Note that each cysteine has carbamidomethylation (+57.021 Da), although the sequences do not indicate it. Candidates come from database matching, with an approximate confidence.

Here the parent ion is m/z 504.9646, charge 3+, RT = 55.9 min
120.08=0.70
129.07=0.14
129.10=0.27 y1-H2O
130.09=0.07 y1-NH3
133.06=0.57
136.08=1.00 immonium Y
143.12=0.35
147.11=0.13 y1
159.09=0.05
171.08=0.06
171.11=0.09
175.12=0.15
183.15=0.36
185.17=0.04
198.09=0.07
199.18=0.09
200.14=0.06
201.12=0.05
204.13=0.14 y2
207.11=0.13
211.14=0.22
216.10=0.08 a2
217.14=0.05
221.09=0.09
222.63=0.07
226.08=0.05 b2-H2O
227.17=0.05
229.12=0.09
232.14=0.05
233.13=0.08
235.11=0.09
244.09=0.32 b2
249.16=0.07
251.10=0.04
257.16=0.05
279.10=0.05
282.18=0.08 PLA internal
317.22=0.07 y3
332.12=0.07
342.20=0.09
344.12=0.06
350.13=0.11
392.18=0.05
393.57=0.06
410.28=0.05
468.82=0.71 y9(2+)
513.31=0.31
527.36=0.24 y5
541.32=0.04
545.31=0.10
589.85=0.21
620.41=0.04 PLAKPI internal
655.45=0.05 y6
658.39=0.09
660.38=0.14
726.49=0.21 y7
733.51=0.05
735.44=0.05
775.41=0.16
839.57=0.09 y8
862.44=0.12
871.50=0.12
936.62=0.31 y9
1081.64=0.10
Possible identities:
#1 DQYGIPLAKPIIGK, secure, 99%
Formula: C71H117N17O19
Theoretical neutral mass: 1511.8712 Da
Intensity explained: 40%
Backbone bonds with an ion: 9 of 13
Order taken from the database: D1-Q2, Y3-I5, P10-I11

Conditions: Conditions of this sample: organism: Metallosphaera javensis; material: whole cells; treatment: none (host monoculture). The enzyme used for digestion was trypsin. Instrument: Orbitrap Exploris 480; fragmentation: HCD.